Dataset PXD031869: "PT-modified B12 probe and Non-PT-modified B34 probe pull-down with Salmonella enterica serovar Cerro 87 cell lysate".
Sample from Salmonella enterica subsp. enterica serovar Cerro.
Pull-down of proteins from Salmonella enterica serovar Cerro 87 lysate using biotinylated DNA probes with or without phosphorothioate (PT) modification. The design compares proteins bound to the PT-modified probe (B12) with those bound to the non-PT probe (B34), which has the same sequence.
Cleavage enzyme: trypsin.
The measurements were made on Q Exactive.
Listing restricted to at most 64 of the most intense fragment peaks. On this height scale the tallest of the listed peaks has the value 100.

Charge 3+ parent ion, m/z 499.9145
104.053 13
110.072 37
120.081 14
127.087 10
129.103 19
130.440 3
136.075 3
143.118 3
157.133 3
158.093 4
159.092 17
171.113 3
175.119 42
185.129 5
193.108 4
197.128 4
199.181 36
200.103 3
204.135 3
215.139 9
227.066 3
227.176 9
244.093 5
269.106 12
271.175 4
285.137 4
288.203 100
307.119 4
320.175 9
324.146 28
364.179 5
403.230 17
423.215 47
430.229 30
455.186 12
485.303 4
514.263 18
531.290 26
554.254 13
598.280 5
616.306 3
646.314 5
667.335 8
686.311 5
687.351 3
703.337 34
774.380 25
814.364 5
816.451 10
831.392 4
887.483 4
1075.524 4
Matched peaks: 175.12 [y1] | 288.20 [y2] | 403.23 [y3] | 531.29 [y4] | 646.31 [y5] | 703.34 [y6] | 831.39 [y7] | 1075.52 [y9] | 423.22 [b3] | 554.25 [b4] | 667.34 [b5] | 158.09 [y1-NH3] | 271.18 [y2-NH3] | 514.26 [y4-NH3] | 686.31 [y6-NH3] | 814.36 [y7-NH3] | 598.28 [y10-NH3++] | 244.09 [DQ internal] | 269.11 [HM internal] | 324.15 [WH internal] | 455.19 [WHM internal] | 104.05 [M immonium] | 110.07 [H immonium] | 159.09 [W immonium]
Best hit: VWHMLQGDQDLR
Confidence: confident
Other contenders: nothing close
Modified residues: none; Molecular formula: C65H100N20O19S; Calculated mass: 1496.7194 Da; Explained intensity: 66%; Bonds covered: 9 of 11; Neutral mass: 1496.722 Da; Residues whose order the peaks leave open: V1-H3